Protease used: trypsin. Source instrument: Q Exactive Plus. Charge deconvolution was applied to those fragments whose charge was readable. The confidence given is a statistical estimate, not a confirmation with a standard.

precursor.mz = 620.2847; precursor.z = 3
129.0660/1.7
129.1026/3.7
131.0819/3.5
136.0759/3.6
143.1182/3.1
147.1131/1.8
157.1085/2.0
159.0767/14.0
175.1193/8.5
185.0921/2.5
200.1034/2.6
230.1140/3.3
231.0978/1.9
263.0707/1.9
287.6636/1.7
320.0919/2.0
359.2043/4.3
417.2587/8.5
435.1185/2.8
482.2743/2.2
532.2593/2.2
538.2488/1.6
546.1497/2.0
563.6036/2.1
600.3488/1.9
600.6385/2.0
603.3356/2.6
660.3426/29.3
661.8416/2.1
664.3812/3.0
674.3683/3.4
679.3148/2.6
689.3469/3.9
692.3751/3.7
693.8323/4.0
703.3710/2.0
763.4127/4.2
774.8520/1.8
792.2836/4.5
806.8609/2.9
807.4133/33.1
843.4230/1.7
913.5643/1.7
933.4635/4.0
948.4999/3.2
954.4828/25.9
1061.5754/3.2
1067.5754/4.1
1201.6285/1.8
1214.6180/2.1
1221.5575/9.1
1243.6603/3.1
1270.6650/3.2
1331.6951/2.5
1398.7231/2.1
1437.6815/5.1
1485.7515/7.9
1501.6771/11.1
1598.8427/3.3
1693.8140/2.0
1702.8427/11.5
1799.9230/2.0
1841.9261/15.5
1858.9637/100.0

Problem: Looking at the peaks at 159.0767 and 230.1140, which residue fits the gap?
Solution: gap=71.0373; residue=alanine (A); residue mass=71.0371

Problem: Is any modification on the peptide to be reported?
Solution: Yes, report oxidation on M8.

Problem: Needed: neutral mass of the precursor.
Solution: The calculation (m/z − 1.00728) × 3 returns 1857.832 Da.

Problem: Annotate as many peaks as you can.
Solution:
147.1131 y1
417.2587 y3
660.3426 y6
807.4133 y7
954.4828 y8
1067.5754 y9
693.8323 y12^2
1501.6771 y13
159.0767 b2
230.1140 b3
792.2836 b8
129.1026 y1-18
1437.6815 y13-64
806.8609 y14-17^2
1693.8140 y16-64
131.0819 a2
320.0919 int GDM[+15.9949]
435.1185 int DGDM[+15.9949]

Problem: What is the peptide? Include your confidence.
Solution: TGAQDGDM[+15.9949]IFFGADNRK (0.99)

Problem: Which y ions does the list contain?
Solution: y1, y3, y6, y7, y8, y9, y12 and y13.

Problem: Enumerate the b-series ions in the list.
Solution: b2, b3 and b8.